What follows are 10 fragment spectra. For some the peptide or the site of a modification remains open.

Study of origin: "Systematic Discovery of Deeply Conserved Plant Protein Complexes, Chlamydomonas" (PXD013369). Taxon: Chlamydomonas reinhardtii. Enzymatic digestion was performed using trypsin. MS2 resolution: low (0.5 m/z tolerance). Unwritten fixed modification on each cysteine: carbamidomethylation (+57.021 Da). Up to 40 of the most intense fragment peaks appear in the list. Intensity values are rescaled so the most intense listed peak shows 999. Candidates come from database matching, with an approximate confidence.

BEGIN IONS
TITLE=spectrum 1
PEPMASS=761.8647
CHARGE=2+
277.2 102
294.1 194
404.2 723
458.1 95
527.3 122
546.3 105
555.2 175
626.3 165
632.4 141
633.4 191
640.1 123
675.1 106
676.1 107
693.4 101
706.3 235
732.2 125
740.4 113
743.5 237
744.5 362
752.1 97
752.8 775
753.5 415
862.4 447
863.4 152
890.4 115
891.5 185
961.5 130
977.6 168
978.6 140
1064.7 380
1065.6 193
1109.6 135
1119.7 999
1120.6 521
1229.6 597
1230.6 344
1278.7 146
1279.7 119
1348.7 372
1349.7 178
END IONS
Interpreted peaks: 404.2 -> y4; 632.4 -> y6; 890.4 -> y8; 1229.6 -> y11; 693.4 -> y12^2+; 294.1 -> b2; 633.4 -> b5; 891.5 -> b7; 1119.7 -> b9; 1348.7 -> b12; 675.1 -> b12^2+; 277.2 -> b2-NH3; 744.5 -> b6-H2O; 752.8 -> p-H2O^2+; 1120.6 -> b9 isotope; 1230.6 -> y11 isotope; 1349.7 -> b12 isotope
Plausible peptides:
- HRPLEEELDGGDR (99%)
Precursor error: -1.5 ppm | Taxon: Chlamydomonas reinhardtii

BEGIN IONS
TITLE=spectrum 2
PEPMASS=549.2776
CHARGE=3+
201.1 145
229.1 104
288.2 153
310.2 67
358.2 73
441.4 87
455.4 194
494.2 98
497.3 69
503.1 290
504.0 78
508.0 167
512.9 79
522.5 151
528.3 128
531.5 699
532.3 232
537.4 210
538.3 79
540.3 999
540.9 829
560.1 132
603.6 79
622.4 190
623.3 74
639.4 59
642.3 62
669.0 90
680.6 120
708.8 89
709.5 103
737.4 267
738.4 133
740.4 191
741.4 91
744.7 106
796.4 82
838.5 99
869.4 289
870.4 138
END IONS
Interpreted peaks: 310.2 -> y2; 494.2 -> y4; 622.4 -> y6; 737.4 -> y7; 503.1 -> y10^2+; 531.5 -> y11^2+; 560.1 -> y12^2+; 680.6 -> y15^2+; 708.8 -> y16^2+; 744.7 -> y17^2+; 441.4 -> b6; 528.3 -> b7; 642.3 -> b9; 796.4 -> b11; 455.4 -> b12^2+; 512.9 -> b13^2+; 540.9 -> b14^2+; 669.0 -> b17^2+; 522.5 -> y11-H2O^2+; 623.3 -> y6 isotope; 738.4 -> y7 isotope
Plausible peptides:
- SAAGPGSGGPGLDGAALYK (99%)
Precursor error: +0.1 ppm | Taxon: Chlamydomonas reinhardtii

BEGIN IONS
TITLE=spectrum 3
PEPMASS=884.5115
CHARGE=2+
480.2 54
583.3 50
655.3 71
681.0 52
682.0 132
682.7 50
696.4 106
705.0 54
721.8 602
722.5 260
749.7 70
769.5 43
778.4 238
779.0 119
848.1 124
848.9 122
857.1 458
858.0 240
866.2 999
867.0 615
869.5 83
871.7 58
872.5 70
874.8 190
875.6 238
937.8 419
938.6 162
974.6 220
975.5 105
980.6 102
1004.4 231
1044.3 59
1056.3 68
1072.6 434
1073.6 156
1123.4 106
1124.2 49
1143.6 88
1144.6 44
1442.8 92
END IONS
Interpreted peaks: 975.5 -> y9; 1072.6 -> y10; 1143.6 -> y11; 1442.8 -> y14; 721.8 -> y14^2+; 778.4 -> y15^2+; 696.4 -> b7; 769.5 -> y15-H2O^2+; 875.6 -> p-H2O^2+; 1073.6 -> y10 isotope; 1144.6 -> y11 isotope
Plausible peptides:
- IVLPTTAPFAAQAQAIR (90%)
Precursor error: +2.3 ppm | Taxon: Chlamydomonas reinhardtii

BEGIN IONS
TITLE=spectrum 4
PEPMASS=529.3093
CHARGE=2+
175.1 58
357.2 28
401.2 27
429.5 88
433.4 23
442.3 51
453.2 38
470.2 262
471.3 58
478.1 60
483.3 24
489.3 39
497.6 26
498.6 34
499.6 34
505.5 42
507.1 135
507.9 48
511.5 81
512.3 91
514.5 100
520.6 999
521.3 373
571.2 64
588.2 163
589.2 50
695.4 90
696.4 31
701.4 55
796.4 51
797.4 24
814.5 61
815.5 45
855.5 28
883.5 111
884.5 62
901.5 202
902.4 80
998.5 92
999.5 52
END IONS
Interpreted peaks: 175.1 -> y1; 588.2 -> y5; 701.4 -> y6; 814.5 -> y7; 901.5 -> y8; 357.2 -> b3; 470.2 -> b4; 695.4 -> b6; 883.5 -> b8; 571.2 -> y5-NH3; 453.2 -> b4-NH3; 855.5 -> a8; 520.6 -> p-H2O^2+; 521.3 -> p-NH3^2+; 471.3 -> b4 isotope; 589.2 -> y5 isotope; 696.4 -> b6 isotope; 902.4 -> y8 isotope
Plausible peptides:
- RSLLPQTSR (99%)
Precursor error: +0.1 ppm

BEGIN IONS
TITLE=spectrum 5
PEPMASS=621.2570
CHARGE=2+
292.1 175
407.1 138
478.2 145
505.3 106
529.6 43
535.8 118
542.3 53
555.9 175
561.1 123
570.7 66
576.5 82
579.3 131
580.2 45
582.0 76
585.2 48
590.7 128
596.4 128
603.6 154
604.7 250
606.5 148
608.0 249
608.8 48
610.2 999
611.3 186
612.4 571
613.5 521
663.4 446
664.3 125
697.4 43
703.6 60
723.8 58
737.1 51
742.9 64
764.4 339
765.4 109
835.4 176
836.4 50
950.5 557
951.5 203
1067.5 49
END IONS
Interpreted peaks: 505.3 -> y4; 606.5 -> y5; 663.4 -> y6; 764.4 -> y7; 835.4 -> y8; 950.5 -> y9; 555.9 -> y10^2+; 292.1 -> b2; 407.1 -> b3; 478.2 -> b4; 579.3 -> b5; 1067.5 -> b10; 561.1 -> b5-H2O; 612.4 -> p-H2O^2+; 580.2 -> b5 isotope; 664.3 -> y6 isotope; 765.4 -> y7 isotope; 836.4 -> y8 isotope; 951.5 -> y9 isotope
Plausible peptides:
- MCDATGTCAVR (99%)
Precursor error: -0.3 ppm | Taxon: Chlamydomonas reinhardtii

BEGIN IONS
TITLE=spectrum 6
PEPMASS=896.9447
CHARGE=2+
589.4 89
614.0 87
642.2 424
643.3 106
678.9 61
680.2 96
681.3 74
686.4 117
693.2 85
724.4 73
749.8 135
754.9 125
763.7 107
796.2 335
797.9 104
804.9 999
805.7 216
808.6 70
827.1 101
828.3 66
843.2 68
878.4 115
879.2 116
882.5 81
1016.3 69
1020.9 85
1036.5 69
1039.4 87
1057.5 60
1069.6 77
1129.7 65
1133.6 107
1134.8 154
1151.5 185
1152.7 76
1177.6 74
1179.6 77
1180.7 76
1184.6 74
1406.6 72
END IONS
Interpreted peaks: 642.2 -> y6; 1069.6 -> y11; 1184.6 -> y12; 804.9 -> y17^2+; 724.4 -> b8; 882.5 -> b10; 1151.5 -> b13; 1406.6 -> b16; 808.6 -> b9-NH3; 1133.6 -> b13-H2O; 796.2 -> y17-H2O^2+ or y8-H2O; 643.3 -> y6 isotope; 1152.7 -> b13 isotope
Plausible peptides:
- ALPNGGVDTGPTAPGTPDR (90%)
Precursor error: -0.2 ppm | Taxon: Chlamydomonas reinhardtii

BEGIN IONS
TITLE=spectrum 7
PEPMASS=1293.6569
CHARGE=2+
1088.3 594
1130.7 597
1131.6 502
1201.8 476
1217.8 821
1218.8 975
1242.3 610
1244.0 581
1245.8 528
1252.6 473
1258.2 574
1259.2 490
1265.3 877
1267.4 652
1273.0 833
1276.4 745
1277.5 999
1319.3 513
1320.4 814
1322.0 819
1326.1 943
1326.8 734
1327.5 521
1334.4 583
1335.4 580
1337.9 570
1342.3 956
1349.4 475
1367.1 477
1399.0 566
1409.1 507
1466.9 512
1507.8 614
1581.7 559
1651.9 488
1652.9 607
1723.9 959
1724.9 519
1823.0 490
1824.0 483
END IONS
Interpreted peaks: 1130.7 -> y10; 1217.8 -> y11; 1651.9 -> y15; 1131.6 -> y10 isotope; 1652.9 -> y15 isotope
Plausible peptides:
- TPADAPLVVAADTFSPTMAALLEER (60%)

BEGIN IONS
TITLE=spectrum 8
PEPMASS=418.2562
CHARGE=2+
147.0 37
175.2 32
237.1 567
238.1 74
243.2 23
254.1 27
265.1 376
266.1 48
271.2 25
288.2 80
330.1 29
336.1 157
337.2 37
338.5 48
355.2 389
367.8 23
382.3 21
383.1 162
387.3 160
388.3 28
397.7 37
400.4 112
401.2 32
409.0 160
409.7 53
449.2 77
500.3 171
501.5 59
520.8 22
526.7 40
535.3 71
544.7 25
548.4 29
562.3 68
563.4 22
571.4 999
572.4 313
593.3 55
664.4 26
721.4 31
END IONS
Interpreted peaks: 175.2 -> y1; 288.2 -> y2; 387.3 -> y3; 500.3 -> y4; 571.4 -> y5; 367.8 -> y6^2+; 265.1 -> b2; 336.1 -> b3; 449.2 -> b4; 548.4 -> b5; 271.2 -> y2-NH3; 237.1 -> a2; 409.0 -> p-H2O^2+; 388.3 -> y3 isotope; 501.5 -> y4 isotope; 572.4 -> y5 isotope
Plausible peptides:
- TYALVIR (99%)
Precursor error: +1.8 ppm | Taxon: Chlamydomonas reinhardtii

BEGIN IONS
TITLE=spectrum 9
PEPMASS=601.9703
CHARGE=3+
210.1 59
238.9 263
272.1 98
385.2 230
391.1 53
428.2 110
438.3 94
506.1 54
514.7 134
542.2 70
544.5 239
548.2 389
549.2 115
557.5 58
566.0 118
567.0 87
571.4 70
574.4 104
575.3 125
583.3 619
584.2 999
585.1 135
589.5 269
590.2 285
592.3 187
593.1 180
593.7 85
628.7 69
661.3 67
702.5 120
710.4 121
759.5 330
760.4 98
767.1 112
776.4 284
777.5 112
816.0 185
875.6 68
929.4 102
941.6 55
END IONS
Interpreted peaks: 272.1 -> y2; 385.2 -> y3; 548.2 -> y4; 776.4 -> y6; 875.6 -> y7; 438.3 -> y7^2+; 702.5 -> y12^2+; 759.5 -> y13^2+; 929.4 -> b8; 514.7 -> b9^2+; 628.7 -> b11^2+; 710.4 -> b12^2+; 767.1 -> b13^2+; 571.4 -> y10-H2O^2+; 549.2 -> y4 isotope; 777.5 -> y6 isotope
Plausible peptides:
- [+42.0106]-MINDEGQVVDLYIPR (99%)
Precursor error: +1.0 ppm | Taxon: Chlamydomonas reinhardtii

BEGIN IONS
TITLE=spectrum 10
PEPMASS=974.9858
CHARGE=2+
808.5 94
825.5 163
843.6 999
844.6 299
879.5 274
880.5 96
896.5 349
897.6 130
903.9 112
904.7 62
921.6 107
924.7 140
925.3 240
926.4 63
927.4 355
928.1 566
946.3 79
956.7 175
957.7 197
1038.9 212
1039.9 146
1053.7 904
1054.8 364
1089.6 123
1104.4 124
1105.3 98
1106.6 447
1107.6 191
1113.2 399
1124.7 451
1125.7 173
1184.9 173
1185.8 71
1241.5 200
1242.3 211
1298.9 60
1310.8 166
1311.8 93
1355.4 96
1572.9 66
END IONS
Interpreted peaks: 843.6 -> y7; 956.7 -> y8; 1053.7 -> y9; 1124.7 -> y10; 1310.8 -> y11; 1572.9 -> y13; 896.5 -> b7; 1106.6 -> b9; 808.5 -> b6-NH3; 879.5 -> b7-NH3; 1089.6 -> b9-NH3; 825.5 -> b6 or y7-H2O; 844.6 -> y7 isotope; 880.5 -> b7-NH3 isotope; 897.6 -> b7 isotope; 1054.8 -> y9 isotope; 1107.6 -> b9 isotope; 1125.7 -> y10 isotope; 1311.8 -> y11 isotope
Plausible peptides:
- NYVDFWAPIPPTEPFR (90%)
Precursor error: +2.6 ppm